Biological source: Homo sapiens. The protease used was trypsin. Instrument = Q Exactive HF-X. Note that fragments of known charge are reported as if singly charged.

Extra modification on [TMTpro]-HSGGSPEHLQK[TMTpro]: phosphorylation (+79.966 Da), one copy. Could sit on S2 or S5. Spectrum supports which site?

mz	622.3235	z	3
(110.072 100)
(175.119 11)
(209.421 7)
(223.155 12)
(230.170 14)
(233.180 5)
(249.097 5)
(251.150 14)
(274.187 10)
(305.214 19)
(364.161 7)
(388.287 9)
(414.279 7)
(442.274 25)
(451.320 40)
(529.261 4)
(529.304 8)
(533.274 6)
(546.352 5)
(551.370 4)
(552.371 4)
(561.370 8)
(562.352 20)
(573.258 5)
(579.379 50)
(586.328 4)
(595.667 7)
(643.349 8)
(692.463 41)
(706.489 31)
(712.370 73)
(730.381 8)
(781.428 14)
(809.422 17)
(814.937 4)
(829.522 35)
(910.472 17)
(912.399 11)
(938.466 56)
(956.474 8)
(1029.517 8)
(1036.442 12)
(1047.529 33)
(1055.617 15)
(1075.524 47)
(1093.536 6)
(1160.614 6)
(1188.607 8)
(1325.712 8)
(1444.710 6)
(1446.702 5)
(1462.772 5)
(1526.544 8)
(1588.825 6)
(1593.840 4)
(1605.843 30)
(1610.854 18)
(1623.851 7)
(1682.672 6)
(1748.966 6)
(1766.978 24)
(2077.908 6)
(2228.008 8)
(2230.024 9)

With the modification at S5, the peptide reads [TMTpro]-HSGGS[Phospho]PEHLQK[TMTpro]. Looking at b2 at 529.304, b3 at 586.328 and b4 at 643.349, the match is with S5, not with S2.

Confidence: 0.99
Explained peaks: 451.320 [y1], 579.379 [y2], 692.463 [y3], 829.522 [y4], 1055.617 [y6], 442.274 [b1], 529.304 [b2], 586.328 [b3], 643.349 [b4], 1036.442 [b7], 561.370 [y2-H2O], 562.352 [y2-NH3], 1325.712 [y10-H3PO4], 712.370 [b5-H3PO4], 809.422 [b6-H3PO4], 938.466 [b7-H3PO4], 1075.524 [b8-H3PO4], 1188.607 [b9-H3PO4], 414.279 [a1], 223.155 [internal HL-CO], 251.150 [internal HL], 364.161 [internal PEH], 110.072 [immonium H], 305.214 [cleaved tag]